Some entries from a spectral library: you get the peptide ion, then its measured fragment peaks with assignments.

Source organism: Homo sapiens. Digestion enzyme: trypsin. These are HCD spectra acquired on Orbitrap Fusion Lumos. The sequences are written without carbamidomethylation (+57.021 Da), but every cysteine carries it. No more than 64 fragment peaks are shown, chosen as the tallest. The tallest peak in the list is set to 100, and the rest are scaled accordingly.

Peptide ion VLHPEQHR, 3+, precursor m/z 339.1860
101.072, 3 "Imm-Q"
102.056, 4 "Imm-E"
104.054, 1
110.072, 100 "Imm-H"
112.088, 4 "Imm-R-NH3"
113.072, 1
115.087, 3
129.103, 27
130.087, 3
136.076, 3
138.067, 3
158.093, 3 "y(1)-NH3"
166.062, 21
175.120, 25 "y(1)"
178.135, 4
185.166, 16 "a(2)"
199.109, 6 "int(PE-CO)"
213.161, 2 "b(2)"
223.156, 13 "int(LH-CO)"
226.156, 3
227.104, 7 "int(PE)"
234.124, 13
234.146, 1
235.120, 6 "int(HP)"
249.099, 1
251.125, 1
251.151, 32 "int(LH)"
312.178, 6 "y(2)"
332.209, 1 "b(3)-H2O"
333.671, 5 "y(5) 2+"
346.153, 3
350.220, 5 "b(3)"
355.163, 1 "int(PEQ)"
393.195, 1 "y(6)-H2O 2+"
402.200, 3 "y(6) 2+"
423.212, 3 "y(3)-NH3"
440.236, 10 "y(3)"
448.254, 1
492.226, 1
545.306, 7
569.283, 8 "y(4)"
649.308, 4 "y(5)-NH3"
666.335, 42 "y(5)"
ID confidence: secure

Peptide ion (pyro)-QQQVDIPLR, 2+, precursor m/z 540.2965
101.071, 50 "Imm-Q"
102.055, 6
104.053, 1
110.072, 11
120.081, 11
129.066, 24
129.102, 14
130.087, 2
136.076, 14
143.118, 7
147.077, 2
147.113, 3
173.128, 2
175.119, 40 "y(1)"
175.133, 2
182.129, 1
183.113, 10
183.149, 2 "int(IP-CO)"
187.144, 6
195.077, 5
200.140, 8 "int(QV-CO)"
201.124, 5
211.144, 5 "int(IP)"
212.103, 13 "a(2)"
215.139, 2
222.088, 12 "b(2)-H2O"
223.072, 2 "b(2)-NH3"
228.135, 2 "int(QV)"
239.115, 2
240.098, 61 "b(2)"
257.124, 12 "int(QQ)"
288.202, 2 "y(2)"
323.135, 2
325.151, 2
326.133, 2
340.161, 6 "a(3)"
343.162, 10 "int(QVD)"
351.131, 17 "b(3)-NH3"
368.157, 79 "b(3)"
368.226, 16 "y(3)-NH3"
385.256, 100 "y(3)"
405.177, 7
411.747, 3 "y(7)-H2O 2+"
422.205, 6
439.229, 7 "a(4)"
450.198, 2 "b(4)-NH3"
464.222, 2
467.226, 11 "b(4)"
498.340, 56 "y(4)"
565.226, 2 "b(5)-NH3"
582.252, 2 "b(5)"
613.367, 69 "y(5)"
712.437, 21 "y(6)"
823.467, 4 "y(7)-NH3"
840.494, 6 "y(7)"
ID confidence: secure

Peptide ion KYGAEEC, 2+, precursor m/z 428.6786
101.072, 3
102.056, 19 "Imm-E"
104.053, 8
110.072, 25
116.017, 18
120.081, 6
129.066, 15
129.103, 48
130.050, 3
130.087, 10
133.044, 41 "Imm-C(cam)"
134.027, 6
136.076, 10 "Imm-Y"
139.087, 7
141.103, 2
144.011, 2
147.113, 8
155.118, 2
157.061, 2
157.109, 2
158.092, 2
162.022, 31
167.056, 2
175.120, 6
179.049, 100 "y(1)"
181.061, 8
202.083, 10
203.085, 25
208.954, 14
209.105, 5
213.123, 5
221.093, 2
231.125, 2
241.081, 3
258.109, 3 "int(GAE)"
259.093, 5
267.117, 2
274.156, 3 "b(2)-H2O"
279.084, 3
290.081, 24 "y(2)-H2O"
292.132, 3 "int(YGA)"
292.166, 5 "b(2)"
319.173, 10
346.126, 3
349.185, 2 "b(3)"
359.029, 15
375.205, 2
385.222, 3
387.152, 3 "int(GAEE)"
396.680, 2
401.115, 2
410.122, 3
420.224, 5 "b(4)"
447.232, 14
521.269, 3 "a(5)"
531.256, 2 "b(5)-H2O"
549.266, 10 "b(5)"
578.273, 19
650.315, 3 "a(6)"
659.314, 2
660.300, 2 "b(6)-H2O"
678.311, 5 "b(6)"
709.312, 8
719.294, 11
ID confidence: secure

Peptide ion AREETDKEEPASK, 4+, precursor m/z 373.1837
102.056, 38 "Imm-E"
106.051, 7
110.072, 17
112.088, 6 "Imm-R-NH3"
113.072, 5
120.081, 7
129.055, 5
129.103, 100 "y(1)-H2O"
129.139, 12
130.051, 5
130.087, 24 "y(1)-NH3"
131.083, 13
141.103, 11
143.119, 17
147.114, 30 "y(1)"
157.109, 5
159.077, 10
169.098, 12
175.120, 58
195.114, 13
199.109, 10
201.622, 5 "y(4) 2+"
211.120, 19 "b(2)-NH3"
216.135, 10 "y(2)-H2O"
226.120, 9
228.147, 13 "b(2)"
234.146, 38 "y(2)"
244.130, 5
244.166, 8
252.136, 8
258.183, 5
272.173, 11
285.011, 10
286.012, 10
287.008, 17
287.173, 5 "y(3)-H2O"
287.209, 18
301.188, 18
301.224, 8
305.184, 23 "y(3)"
312.178, 5
315.204, 86
329.222, 47
355.071, 10
356.073, 15
357.070, 22
357.189, 9 "b(3)"
402.237, 14 "y(4)"
409.231, 24
453.785, 13
455.299, 9
458.237, 6 "a(4)"
460.795, 6
469.280, 6
471.227, 8 "b(8)-H2O 2+"
483.297, 25
486.234, 12 "b(4)"
497.308, 9
504.312, 19
511.319, 5
537.329, 8
539.831, 7
702.311, 13 "b(6)"
719.339, 6
ID confidence: secure